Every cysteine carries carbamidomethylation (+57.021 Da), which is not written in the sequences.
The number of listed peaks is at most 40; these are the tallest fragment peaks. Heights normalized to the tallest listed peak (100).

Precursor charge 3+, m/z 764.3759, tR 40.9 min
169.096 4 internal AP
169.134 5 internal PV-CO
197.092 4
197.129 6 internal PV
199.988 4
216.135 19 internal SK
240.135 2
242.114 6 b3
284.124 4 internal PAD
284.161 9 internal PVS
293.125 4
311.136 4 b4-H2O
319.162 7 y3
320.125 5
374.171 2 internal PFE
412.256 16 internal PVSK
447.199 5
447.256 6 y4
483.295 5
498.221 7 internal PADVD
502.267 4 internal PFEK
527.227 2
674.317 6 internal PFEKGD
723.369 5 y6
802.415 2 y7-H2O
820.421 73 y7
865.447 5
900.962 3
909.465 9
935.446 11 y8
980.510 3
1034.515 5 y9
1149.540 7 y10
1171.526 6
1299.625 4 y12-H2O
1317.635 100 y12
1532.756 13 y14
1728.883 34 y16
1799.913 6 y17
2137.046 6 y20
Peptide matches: {"GPSSYAPVSKPADVDPFEKGDK": "confident"}
Mods: none | Molecular formula: C102H155N25O35 | Theoretical neutral mass: 2290.1117 Da | Mass error: -2.6 ppm | Matched intensity: 87% | Residues whose order the peaks leave open: G1-P2, S4-Y5, P7-V8, S9-K10, P11-A12, F17-E18, G20-K22

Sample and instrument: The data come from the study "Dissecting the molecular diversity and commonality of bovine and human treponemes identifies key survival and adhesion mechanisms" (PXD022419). The sample: organism: Treponema phagedenis; material: cell pellet. Peptides were produced with trypsin as the protease. Mass spectrometer: Q Exactive.